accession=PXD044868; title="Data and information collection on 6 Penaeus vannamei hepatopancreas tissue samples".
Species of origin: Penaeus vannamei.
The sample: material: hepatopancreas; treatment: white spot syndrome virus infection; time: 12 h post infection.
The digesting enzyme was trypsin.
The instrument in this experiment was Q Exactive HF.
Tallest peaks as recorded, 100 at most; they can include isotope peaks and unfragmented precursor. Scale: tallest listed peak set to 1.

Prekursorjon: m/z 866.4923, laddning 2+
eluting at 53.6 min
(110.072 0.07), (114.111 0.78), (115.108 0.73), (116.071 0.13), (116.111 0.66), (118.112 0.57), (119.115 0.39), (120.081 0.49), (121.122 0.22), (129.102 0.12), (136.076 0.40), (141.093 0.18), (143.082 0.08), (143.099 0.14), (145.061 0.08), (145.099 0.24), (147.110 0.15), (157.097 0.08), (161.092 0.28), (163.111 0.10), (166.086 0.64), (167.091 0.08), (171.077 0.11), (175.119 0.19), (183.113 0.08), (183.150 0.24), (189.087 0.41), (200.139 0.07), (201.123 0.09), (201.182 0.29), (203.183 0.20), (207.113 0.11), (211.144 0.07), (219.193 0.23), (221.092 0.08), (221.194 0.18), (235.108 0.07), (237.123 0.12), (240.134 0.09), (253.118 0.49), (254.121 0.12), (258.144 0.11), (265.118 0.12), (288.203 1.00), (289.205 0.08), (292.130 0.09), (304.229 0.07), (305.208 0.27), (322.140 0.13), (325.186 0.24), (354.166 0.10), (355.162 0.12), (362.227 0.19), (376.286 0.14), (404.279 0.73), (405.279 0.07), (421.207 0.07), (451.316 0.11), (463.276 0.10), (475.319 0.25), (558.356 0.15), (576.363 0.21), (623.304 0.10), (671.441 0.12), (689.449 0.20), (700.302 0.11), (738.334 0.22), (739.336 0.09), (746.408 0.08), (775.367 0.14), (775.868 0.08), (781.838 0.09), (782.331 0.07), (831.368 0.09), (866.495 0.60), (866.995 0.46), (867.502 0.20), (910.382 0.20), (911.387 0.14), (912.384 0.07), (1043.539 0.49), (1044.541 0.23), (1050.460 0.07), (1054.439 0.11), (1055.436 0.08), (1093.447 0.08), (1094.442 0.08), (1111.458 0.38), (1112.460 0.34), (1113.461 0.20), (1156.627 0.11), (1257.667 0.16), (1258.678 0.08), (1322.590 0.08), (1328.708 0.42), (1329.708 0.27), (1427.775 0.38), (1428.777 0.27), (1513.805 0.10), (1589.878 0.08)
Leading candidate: (+304.21)-VATLPAELTQ(+0.98)DLR (95%)
Monoisotopic mass: 1730.9721 Da; Error: -1.2 ppm; Matched intensity: 48%; Neutral mass: 1730.970 Da
Assignments:
* 114.11 = reporter ion
* 115.11 = reporter ion
* 116.11 = reporter ion
* 118.11 = reporter ion
* 119.12 = reporter ion
* 121.12 = reporter ion
* 175.12 = y1
* 288.20 = y2
* 289.21 = y2 M+1
* 376.29 = a1
* 404.28 = b1
* 405.28 = b1 M+1
* 475.32 = b2
* 558.36 = b3-H2O
* 576.36 = b3
* 671.44 = b4-H2O
* 689.45 = b4
* 746.41 = y6
* 866.50 = p^2
* 867.00 = p^2 M+1
* 867.50 = p^2 M+2
* 1043.54 = y9
* 1044.54 = y9 M+1
* 1156.63 = y10
* 1257.67 = y11
* 1258.68 = y11 M+1
* 1328.71 = y12
* 1329.71 = y12 M+1
* 1427.78 = b11-NH3
* 1428.78 = b11-NH3 M+1